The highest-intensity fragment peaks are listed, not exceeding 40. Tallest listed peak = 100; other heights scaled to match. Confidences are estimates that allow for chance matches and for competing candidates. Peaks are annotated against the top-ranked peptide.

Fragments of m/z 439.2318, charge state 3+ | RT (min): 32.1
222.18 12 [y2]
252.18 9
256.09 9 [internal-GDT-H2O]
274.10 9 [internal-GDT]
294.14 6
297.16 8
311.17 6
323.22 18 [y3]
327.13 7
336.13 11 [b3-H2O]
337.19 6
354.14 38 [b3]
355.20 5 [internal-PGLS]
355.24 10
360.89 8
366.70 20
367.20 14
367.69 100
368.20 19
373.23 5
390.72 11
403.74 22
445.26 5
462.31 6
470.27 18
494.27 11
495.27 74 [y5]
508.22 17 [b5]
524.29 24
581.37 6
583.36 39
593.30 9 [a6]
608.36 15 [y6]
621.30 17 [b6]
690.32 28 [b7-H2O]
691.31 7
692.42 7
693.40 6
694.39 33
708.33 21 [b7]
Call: SEHPGLSIGDTAK(+4.03)
Confidence: near certain, 99%
Competing matches: -
Mods: a SILAC label on K13; Molecular formula: C55H86[2H]4N16O21; Error: +1.4 ppm; Explained intensity: 40%; Bond coverage: 7 of 12; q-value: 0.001; Observed mass: 1314.674 Da; Order not fixed by the main ion series: S1-H3, P4-G5, G9-D10, A12-K13

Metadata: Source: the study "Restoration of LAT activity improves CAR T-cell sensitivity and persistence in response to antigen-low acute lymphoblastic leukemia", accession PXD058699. Material from Homo sapiens was analysed. Sample conditions: strain: Jurkat (CD22BBz CAR clone) co-incubated with NALM6; material: cells; time: 15 min co-incubation; extract: phosphopeptides (TiO2 and Fe-NTA enrichment); fraction: high pH fraction 6. Cleavage enzyme: trypsin. The peptide ions were fragmented by HCD; the mass spectrometer was Q Exactive HF-X.